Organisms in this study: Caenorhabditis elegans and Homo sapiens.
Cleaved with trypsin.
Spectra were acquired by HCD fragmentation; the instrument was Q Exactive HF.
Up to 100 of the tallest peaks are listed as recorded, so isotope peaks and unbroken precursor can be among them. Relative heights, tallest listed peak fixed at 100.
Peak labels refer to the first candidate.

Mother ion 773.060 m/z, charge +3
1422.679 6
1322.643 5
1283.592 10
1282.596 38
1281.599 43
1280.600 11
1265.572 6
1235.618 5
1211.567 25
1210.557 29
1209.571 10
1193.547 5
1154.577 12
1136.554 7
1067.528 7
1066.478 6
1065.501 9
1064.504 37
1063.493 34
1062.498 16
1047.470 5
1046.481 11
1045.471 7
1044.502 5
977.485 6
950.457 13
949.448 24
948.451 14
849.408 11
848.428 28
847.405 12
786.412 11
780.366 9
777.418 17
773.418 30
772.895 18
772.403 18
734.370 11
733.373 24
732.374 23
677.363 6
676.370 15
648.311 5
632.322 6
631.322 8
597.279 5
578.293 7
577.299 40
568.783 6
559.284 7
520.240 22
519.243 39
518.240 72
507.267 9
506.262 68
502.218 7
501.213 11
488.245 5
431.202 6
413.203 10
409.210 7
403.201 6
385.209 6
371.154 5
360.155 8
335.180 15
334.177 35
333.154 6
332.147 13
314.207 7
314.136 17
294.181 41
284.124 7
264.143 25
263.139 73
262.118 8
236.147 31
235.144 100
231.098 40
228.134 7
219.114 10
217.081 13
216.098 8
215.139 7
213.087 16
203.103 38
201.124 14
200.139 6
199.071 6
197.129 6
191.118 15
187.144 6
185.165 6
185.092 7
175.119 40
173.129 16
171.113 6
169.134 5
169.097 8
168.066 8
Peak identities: 506.262 [y4], 294.181 [y2], 231.098 [b2], 577.299 [y5], 203.103 [a2], 314.136 [b3-H2O], 777.418 [y7], 213.087 [b2-H2O], 676.370 [y6], 332.147 [b3], 1154.577 [b11], 413.203 [b4-H2O], 507.267 [y4 iso1], 780.366 [y15++], 360.155 [internal-PDF], 1136.554 [b11-H2O], 559.284 [y5-H2O], 409.210 [y3], 1067.528 [b10], 284.124 [internal-APD], 314.207 [internal-TVL], 977.485 [y9], 568.783 [b11-H2O++], 1422.679 [y14], 1322.643 [b13-H2O], 1235.618 [b12-H2O], 488.245 [y4-H2O]
Peptide: TETVLLTHGDSVSEATVAPDFK
Confidence: 99%
Modified residues: none
Molecular formula: C101H161N25O37
Explained intensity: 26%
Backbone bonds with an ion: 13 of 21
Protein: Probable GMP synthase [glutamine-hydrolyzing] (gmps-1, Q09580)
Precursor neutral mass: 2316.158 Da
Residues the ladder does not order: T1-E2, V4-T7, G9-D10, V12-S13, E14-A15, F21-K22
Apparently also in the isolation window: YVAFNTDTIPMDR/2 at m/z 771.87, with 175.119 [y1], 263.139 [b2], 334.177 [b3], 518.240 [y4], 631.322 [y5], 732.374 [y6], 847.405 [y7], 948.451 [y8], 1062.498 [y9], 1280.600 [y11]